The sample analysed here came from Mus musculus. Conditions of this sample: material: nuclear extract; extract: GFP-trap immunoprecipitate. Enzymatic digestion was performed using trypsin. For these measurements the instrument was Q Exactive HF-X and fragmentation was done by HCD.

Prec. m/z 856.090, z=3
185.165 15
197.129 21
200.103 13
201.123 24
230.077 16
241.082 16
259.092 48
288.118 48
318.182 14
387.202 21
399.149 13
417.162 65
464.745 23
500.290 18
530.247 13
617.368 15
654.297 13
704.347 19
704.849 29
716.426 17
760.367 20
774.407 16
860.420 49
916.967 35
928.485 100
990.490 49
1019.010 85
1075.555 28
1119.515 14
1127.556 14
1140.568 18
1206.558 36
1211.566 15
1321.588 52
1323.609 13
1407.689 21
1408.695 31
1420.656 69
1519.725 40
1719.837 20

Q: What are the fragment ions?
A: 774.407 [y6], 990.490 [y8 +SE], 1119.515 [y9 +E], 1206.558 [y10 +S], 1321.588 [y11 +D], 1420.656 [y12 +V], 1519.725 [y13 +V], 760.367 [y13²⁺], 1719.837 [y15 +SL], 860.420 [y15²⁺], 916.967 [y16²⁺ +I], 1019.010 [y18²⁺ +GF], 1075.555 [y19²⁺ +I], 288.118 [b3 +SAE], 417.162 [b4 +E], 530.247 [b5 +I], 399.149 [b4-H2O], 201.123 [int. IS], 241.082 [int. EE-H2O], 259.092 [int. EE], 318.182 [int. IGF]

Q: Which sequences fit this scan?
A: {"SAEEIGFISLVVDSESEEEVNRK": 0.99}